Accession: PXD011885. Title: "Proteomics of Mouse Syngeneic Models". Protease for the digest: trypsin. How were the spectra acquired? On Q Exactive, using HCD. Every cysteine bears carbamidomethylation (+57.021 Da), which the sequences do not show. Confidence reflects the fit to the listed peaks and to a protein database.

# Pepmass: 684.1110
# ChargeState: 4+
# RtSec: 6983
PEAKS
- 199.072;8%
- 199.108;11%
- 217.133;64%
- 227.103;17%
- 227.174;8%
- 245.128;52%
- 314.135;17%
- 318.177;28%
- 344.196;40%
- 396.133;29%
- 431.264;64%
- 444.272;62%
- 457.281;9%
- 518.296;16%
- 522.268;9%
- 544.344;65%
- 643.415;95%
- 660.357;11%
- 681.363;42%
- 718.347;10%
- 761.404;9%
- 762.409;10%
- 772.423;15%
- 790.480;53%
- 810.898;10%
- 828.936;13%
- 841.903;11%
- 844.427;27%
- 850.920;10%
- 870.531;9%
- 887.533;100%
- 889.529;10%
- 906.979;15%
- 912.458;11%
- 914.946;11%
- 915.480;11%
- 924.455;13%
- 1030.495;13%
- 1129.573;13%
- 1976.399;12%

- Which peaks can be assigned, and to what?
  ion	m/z
y3 +GNK	318.177
y4 +L	431.264
y5 +I	544.344
y6 +V	643.415
y7 +F	790.480
y8 +P	887.533
y8++	444.272
b4	518.296
b5 +Y	681.363
b6 +Y	844.427
b8 +AD	1030.495
b9 +V	1129.573
b14-NH3++	841.903
b15-H2O++	914.946
int EP-CO	199.108
int FP-CO	217.133
int EP	227.103
int IL	227.174
int FP	245.128
int PES	314.135
int PFV	344.196
int PFVI	457.281

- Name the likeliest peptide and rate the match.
  1. KEFIYYADVKEPESFPFVILGNK, probability 99%

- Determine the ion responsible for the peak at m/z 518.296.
  m/z: 518.296 | Ion: b4 | Description: the first 4 residues (KEFI), charge 1+

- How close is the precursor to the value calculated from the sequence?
  The error is +1.7 ppm, given a calculated m/z of 684.1098.